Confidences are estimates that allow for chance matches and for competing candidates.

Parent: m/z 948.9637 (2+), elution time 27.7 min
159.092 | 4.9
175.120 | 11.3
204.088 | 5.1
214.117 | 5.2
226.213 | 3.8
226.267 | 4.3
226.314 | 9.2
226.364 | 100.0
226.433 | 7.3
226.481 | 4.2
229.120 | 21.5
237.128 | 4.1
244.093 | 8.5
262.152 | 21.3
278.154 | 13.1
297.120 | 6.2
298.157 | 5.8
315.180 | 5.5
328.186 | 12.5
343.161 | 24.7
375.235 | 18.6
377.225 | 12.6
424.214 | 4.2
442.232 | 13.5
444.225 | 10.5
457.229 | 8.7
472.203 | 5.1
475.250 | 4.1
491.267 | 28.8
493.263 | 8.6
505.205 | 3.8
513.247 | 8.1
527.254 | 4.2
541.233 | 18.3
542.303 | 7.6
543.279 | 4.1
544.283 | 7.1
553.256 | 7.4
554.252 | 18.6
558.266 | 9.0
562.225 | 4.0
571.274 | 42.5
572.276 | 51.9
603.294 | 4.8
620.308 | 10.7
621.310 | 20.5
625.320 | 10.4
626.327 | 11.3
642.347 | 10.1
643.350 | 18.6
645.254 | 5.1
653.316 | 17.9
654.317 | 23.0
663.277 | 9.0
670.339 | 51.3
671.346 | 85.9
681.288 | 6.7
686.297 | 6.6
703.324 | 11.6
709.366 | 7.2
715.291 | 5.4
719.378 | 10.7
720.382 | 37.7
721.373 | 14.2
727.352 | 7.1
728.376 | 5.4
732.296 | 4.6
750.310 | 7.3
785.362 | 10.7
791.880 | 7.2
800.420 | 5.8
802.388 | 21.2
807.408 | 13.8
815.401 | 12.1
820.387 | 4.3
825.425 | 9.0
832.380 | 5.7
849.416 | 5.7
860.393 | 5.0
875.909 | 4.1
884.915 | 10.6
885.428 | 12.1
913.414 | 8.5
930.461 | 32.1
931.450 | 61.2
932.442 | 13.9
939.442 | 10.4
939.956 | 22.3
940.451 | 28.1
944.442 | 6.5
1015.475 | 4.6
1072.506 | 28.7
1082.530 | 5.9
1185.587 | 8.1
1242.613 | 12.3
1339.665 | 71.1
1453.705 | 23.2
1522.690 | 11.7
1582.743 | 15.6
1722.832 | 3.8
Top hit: KWENPGLGAESHTDSLR
Probability correct: 0.99
Theoretical neutral mass: 1895.9126 Da | Explained intensity: 30% | Source protein: LIM domain and actin-binding protein 1 (LIMA1, Q9UHB6) | Position in protein: 75-91 | Precursor neutral mass: 1895.913 Da | Residues the ladder does not order: H12-D14, S15-L16
Peak annotations:
  159.092 immonium W
  175.120 y1
  298.157 b2-NH3
  315.180 b2
  375.235 y3
  444.225 b3
  541.233 b4-NH3
  558.266 b4
  670.339 y13 2+
  727.352 y14 2+
  728.376 y6
  791.880 y15 2+
  807.408 b7-H2O
  815.401 y7
  825.425 b7
  875.909 y16-H2O 2+
  884.915 y16 2+
  939.956 prec-H2O 2+
  940.451 prec-NH3 2+
  944.442 y8
  1015.475 y9
  1072.506 y10
  1082.530 b10
  1185.587 y11
  1242.613 y12
  1339.665 y13
  1453.705 y14
  1522.690 b14
  1582.743 y15
  1722.832 b16

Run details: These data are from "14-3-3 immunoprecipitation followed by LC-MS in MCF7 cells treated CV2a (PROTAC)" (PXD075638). organism=Homo sapiens. The study tests whether a molecular glue-based PROTAC (CV2a), linking a 14-3-3/ERα stabilizer to a VHL ligand, stabilizes the 14-3-3/ERα complex in cells. MCF7 cells were treated with vehicle (DMSO) or 10 µM CV2a for 6 or 24 h, and endogenous 14-3-3 was immunoprecipitated and its interactors were profiled by label-free LC-MS/MS. Sample details: strain: MCF7; material: cells; extract: pan-14-3-3 immunoprecipitation. Protease used: trypsin. Precursors were fragmented using HCD; instrument: Orbitrap Exploris 480.